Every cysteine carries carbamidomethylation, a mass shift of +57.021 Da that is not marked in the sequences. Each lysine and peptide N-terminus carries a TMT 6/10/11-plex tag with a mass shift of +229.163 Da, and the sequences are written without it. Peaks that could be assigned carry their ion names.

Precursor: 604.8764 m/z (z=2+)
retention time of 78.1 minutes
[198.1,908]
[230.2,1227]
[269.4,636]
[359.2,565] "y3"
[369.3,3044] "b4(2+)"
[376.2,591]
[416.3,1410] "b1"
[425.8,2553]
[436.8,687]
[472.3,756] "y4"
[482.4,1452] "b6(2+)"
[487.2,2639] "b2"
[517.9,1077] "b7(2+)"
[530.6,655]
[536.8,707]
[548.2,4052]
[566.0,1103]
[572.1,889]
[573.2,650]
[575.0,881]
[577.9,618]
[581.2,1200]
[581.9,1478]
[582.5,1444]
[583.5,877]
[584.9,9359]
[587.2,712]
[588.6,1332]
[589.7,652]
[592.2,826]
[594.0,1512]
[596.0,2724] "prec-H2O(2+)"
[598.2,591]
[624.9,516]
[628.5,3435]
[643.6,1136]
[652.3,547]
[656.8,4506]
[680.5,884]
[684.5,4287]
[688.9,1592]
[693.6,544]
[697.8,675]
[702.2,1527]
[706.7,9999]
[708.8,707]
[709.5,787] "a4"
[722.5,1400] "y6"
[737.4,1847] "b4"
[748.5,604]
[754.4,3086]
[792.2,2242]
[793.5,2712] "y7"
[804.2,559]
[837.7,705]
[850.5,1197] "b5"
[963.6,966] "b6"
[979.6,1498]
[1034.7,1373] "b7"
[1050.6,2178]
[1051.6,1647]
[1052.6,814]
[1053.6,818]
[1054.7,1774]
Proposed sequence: WALHILAR, probability 0.95
Chemical formula: C55[13C]4H94N15[15N]O11; Share of listed intensity explained: 23%; Cleavages seen: 6 of 7; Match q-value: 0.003; Organism: Homo sapiens; Neutral mass: 1207.738 Da

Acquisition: The sample was sourced from Homo sapiens. The sample: material: cells; health: high grade serous ovarian cancer; extract: acetyl-lysine peptide enrichment (acetylome); multiplexed conditions: cell line pairs (platinum-sensitive and resistant), carboplatin 8 h, 24 h or vehicle, plus bridge channel. Protein digestion was performed with trypsin. Instrument: Orbitrap Fusion, CID. Fragments were measured at unit resolution, so match them within 0.5 m/z.